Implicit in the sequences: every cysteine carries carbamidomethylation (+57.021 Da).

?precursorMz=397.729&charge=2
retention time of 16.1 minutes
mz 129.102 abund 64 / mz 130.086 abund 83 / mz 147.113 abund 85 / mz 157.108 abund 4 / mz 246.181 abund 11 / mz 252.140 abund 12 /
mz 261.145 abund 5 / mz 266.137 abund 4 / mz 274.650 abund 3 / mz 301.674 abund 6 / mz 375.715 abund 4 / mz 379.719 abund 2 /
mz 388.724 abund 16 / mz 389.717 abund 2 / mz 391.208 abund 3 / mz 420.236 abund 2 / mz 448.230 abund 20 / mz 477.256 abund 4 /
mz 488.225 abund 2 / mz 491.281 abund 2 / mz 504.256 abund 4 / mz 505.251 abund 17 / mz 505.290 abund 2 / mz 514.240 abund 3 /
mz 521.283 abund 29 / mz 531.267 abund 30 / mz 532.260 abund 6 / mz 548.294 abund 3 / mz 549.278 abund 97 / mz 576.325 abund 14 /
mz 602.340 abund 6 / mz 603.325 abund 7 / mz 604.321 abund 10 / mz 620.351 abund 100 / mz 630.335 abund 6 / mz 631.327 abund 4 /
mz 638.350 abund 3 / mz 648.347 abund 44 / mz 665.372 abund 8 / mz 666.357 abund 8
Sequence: RFSGTVK (99%)
Calculated mass: 793.4446 Da
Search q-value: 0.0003
From protein: Large ribosomal subunit protein uL1 (LOC113492909, A0A7E5VDT0)
Position in protein: 48-54
Neutral mass: 793.443 Da
Order not fixed by the main ion series: none
Marked peaks:
mz 129.102 abund 64 y1-H2O / mz 130.086 abund 83 y1-NH3 / mz 147.113 abund 85 y1 / mz 157.108 abund 4 none / mz 246.181 abund 11 y2 / mz 252.140 abund 12 none /
mz 261.145 abund 5 none / mz 266.137 abund 4 b5-H2O 2+ / mz 274.650 abund 3 none / mz 301.674 abund 6 none / mz 375.715 abund 4 none / mz 379.719 abund 2 none /
mz 388.724 abund 16 precursor-H2O 2+ / mz 389.717 abund 2 none / mz 391.208 abund 3 b3 / mz 420.236 abund 2 a4 / mz 448.230 abund 20 b4 / mz 477.256 abund 4 none /
mz 488.225 abund 2 none / mz 491.281 abund 2 y5 / mz 504.256 abund 4 none / mz 505.251 abund 17 none / mz 505.290 abund 2 none / mz 514.240 abund 3 none /
mz 521.283 abund 29 a5 / mz 531.267 abund 30 b5-H2O / mz 532.260 abund 6 none / mz 548.294 abund 3 none / mz 549.278 abund 97 b5 / mz 576.325 abund 14 none /
mz 602.340 abund 6 none / mz 603.325 abund 7 none / mz 604.321 abund 10 none / mz 620.351 abund 100 a6 / mz 630.335 abund 6 b6-H2O / mz 631.327 abund 4 none /
mz 638.350 abund 3 y6 / mz 648.347 abund 44 b6 / mz 665.372 abund 8 none / mz 666.357 abund 8 none

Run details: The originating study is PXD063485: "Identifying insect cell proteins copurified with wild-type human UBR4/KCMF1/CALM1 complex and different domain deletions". Sample origin: Trichoplusia ni. The peptides result from digestion with trypsin. Fragmentation by HCD; spectra measured on Orbitrap Exploris 480.